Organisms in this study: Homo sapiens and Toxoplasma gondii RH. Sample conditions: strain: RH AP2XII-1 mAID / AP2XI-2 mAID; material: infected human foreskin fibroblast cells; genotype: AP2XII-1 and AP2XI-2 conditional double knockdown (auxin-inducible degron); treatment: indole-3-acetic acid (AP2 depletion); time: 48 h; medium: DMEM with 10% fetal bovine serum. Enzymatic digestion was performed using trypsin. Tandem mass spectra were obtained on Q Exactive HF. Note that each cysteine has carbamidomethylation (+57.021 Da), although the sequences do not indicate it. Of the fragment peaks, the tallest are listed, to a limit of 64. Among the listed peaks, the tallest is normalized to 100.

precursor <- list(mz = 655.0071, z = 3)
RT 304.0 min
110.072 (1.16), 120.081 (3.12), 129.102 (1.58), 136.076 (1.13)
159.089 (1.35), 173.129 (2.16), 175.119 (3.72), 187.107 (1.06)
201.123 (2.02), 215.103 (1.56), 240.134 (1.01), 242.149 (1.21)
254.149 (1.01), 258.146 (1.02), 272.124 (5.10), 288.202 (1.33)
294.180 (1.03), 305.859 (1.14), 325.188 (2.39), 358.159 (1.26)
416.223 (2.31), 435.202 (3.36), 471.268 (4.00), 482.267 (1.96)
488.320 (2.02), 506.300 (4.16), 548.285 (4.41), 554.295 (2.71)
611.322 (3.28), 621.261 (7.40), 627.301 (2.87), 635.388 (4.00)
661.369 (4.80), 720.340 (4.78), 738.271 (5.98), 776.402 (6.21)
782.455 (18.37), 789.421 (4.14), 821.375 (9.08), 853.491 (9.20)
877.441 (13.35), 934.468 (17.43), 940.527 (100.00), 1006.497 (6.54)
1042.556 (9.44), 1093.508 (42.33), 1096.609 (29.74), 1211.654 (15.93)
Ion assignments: 175.12 y1 +R, 548.29 y4 +ELM, 661.37 y5 +I, 776.40 y6 +D, 877.44 y7 +T, 1006.50 y8 +E, 1093.51 y9 +S, 201.12 b2 +SL, 254.15 b3-18, 482.27 b5-18, 173.13 a2, 240.13 internal-VAS-18, 258.15 internal-VAS, 358.16 internal-DIE
Candidate peptides:
* SLAEVASIVSETDIELMR (90%)
PTMs: none
Intensity explained: 24%
Bonds covered: 8 of 17
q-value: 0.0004
Observed mass: 1961.999 Da
Looks chimeric with: VDGVSAFFSLLR (2+, m/z 655.86): 215.10 b2, 272.12 b3, 288.20 y2, 488.32 y4, 635.39 y5, 782.46 y6, 853.49 y7, 940.53 y8, 1096.61 y10